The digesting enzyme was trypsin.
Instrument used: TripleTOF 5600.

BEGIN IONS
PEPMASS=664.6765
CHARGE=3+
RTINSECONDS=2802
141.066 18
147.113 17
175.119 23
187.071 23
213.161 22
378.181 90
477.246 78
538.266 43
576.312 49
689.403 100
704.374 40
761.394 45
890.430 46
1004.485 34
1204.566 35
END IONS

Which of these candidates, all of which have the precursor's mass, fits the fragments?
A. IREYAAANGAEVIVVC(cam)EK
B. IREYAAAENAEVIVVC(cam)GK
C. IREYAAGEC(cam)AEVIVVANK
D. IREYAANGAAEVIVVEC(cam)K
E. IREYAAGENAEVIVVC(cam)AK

Choose E, IREYAAGENAEVIVVC(cam)AK.

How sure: 99%
Ions assigned: 147.113 [y1+] | 187.071 [internal GE] | 213.161 [internal VI] | 378.181 [y3+] | 477.246 [y4+] | 538.266 [b10++] | 576.312 [y5+] | 689.403 [y6+] | 704.374 [b6+] | 761.394 [b7+] | 890.430 [b8+] | 1004.485 [b9+] | 1204.566 [b11+]